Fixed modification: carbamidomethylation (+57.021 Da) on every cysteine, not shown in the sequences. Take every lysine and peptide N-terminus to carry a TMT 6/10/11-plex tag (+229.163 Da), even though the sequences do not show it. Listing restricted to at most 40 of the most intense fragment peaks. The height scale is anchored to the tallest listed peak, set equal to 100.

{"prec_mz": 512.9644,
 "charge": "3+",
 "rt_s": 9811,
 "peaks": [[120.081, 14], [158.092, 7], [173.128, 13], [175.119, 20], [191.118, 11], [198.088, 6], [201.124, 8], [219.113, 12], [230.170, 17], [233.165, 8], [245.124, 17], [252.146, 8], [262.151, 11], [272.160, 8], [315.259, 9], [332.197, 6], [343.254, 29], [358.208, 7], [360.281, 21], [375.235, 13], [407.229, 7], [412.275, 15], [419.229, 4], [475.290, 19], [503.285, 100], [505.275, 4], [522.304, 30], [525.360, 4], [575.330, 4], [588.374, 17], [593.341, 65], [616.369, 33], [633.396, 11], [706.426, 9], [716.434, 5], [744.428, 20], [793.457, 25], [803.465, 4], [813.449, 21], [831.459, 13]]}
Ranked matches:
  LCLQSIAFISR, firm
Molecular formula: C66[13C]4H118N17[15N]O18S
Monoisotopic mass: 1535.8697 Da
Error: +1.1 ppm
Cleavages seen: 10 of 10
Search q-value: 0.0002
Protein: Transmembrane protein 33 (TMEM33, P57088)
Organism: Homo sapiens
Measured neutral mass: 1535.871 Da
Order not fixed by the main ion series: none
What each peak is:
* 120.081 = imm F
* 158.092 = y1-NH3+
* 173.128 = int. SI-CO
* 175.119 = y1+
* 191.118 = int. AF-CO
* 201.124 = int. SI
* 219.113 = int. AF
* 230.170 = cleaved tag
* 245.124 = y2-NH3+
* 262.151 = y2+
* 272.160 = int. SIA
* 315.259 = a1+
* 332.197 = int. IAF
* 343.254 = b1+
* 358.208 = y3-NH3+
* 375.235 = y3+
* 419.229 = int. SIAF
* 475.290 = a2+
* 503.285 = b2+
* 505.275 = y4-NH3+
* 522.304 = y4+
* 575.330 = y5-H2O+
* 588.374 = a3+
* 593.341 = y5+
* 616.369 = b3+
* 706.426 = y6+
* 716.434 = a4+
* 744.428 = b4+
* 793.457 = y7+
* 803.465 = a5+
* 813.449 = b5-H2O+
* 831.459 = b5+

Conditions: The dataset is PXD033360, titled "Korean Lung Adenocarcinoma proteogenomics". The sample comes from Homo sapiens. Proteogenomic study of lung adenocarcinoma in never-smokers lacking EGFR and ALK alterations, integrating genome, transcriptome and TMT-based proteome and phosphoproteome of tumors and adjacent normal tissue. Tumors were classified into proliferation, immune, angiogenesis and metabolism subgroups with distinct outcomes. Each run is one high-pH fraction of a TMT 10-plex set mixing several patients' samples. Sample details: material: lung tissue; clinical group: never-smoker lung adenocarcinoma without EGFR or ALK alteration; extract: tryptic peptides, high-pH reversed-phase fraction, global proteome; fraction: 3. The proteins had been digested by trypsin. Peptides were fragmented with HCD and the spectra were recorded on Q Exactive.